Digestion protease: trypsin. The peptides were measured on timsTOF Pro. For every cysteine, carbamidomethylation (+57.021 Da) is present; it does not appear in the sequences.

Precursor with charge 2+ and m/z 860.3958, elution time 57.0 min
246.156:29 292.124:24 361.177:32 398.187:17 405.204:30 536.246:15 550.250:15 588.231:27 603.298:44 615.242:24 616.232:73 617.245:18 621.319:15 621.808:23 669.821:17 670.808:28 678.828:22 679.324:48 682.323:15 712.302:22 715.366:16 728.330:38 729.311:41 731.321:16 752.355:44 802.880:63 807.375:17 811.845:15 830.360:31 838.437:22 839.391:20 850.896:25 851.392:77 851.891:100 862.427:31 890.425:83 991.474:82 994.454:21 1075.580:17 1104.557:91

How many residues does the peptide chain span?
14 residues in total.

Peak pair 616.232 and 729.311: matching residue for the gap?
The residue matching the gap of 113.079 is leucine or isoleucine (L/I), residue mass 113.084.

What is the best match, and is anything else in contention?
{"DTFN(deam)HLTTWLEDAR": 0.95}

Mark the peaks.
246.156: y2+ | 361.177: y3+ | 588.231: a5+ | 603.298: y5+ | 616.232: b5+ | 621.319: y10++ | 669.821: y11-H2O++ | 678.828: y11++ | 729.311: b6+ | 752.355: y12++ | 802.880: y13++ | 830.360: b7+ | 851.392: precursor-H2O++ | 851.891: precursor-NH3++ | 890.425: y7+ | 991.474: y8+ | 1104.557: y9+

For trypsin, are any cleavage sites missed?
No, none.